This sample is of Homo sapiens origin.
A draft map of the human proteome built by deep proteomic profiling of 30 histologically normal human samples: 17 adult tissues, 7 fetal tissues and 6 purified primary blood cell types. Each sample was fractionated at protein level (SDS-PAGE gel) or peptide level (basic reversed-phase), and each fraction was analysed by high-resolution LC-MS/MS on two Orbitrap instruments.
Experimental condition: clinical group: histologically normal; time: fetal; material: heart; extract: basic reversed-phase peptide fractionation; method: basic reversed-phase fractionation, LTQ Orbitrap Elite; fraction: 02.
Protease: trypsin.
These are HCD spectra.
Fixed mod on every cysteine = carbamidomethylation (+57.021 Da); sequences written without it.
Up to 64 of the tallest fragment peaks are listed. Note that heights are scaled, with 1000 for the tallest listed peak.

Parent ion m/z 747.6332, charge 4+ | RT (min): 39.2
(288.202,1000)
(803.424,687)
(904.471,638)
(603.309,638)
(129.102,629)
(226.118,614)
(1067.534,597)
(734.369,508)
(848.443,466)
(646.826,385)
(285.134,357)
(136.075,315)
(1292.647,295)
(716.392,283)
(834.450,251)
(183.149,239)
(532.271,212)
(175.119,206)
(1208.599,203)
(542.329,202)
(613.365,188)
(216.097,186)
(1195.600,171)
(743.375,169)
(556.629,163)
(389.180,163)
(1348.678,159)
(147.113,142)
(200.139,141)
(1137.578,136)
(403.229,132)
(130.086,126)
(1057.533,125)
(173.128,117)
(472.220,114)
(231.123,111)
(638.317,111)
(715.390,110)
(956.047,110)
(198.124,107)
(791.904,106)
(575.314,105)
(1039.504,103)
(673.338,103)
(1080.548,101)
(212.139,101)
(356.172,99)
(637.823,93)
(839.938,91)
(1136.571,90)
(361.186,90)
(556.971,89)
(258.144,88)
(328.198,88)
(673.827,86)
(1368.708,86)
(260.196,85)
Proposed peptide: KAQTLASNQDYKHPLPQYTSLAEDLR
Conf.: high
Could also be: nothing close
Mods: none
Elemental formula: C131H207N37O43
Explained intensity: 68%
Taxon: Homo sapiens
Neutral mass: 2986.504 Da
Residues the ladder does not order: K1-A2, T4-L5, S7-D10, Y11-K12
Peak labels:
| m/z | ion |
|---|---|
| 175.12 | y1 |
| 288.20 | y2 |
| 403.23 | y3 |
| 532.27 | y4 |
| 603.31 | y5 |
| 716.39 | y6 |
| 803.42 | y7 |
| 904.47 | y8 |
| 1067.53 | y9 |
| 1195.60 | y10 |
| 1292.65 | y11 |
| 646.83 | y11++ |
| 200.14 | b2 |
| 328.20 | b3 |
| 542.33 | b5 |
| 613.37 | b6 |
| 1057.53 | b10 |
| 1348.68 | b12 |
| 743.38 | b13++ |
| 791.90 | b14++ |
| 848.44 | b15++ |
| 1136.57 | b20++ |
| 637.82 | y11-H2O++ |
| 638.32 | y11-NH3++ |
| 734.37 | b13-H2O++ |
| 839.94 | b15-NH3++ |
| 198.12 | int PQ-CO |
| 226.12 | int PQ |
| 389.18 | int PQY |
| 136.08 | imm(Y) |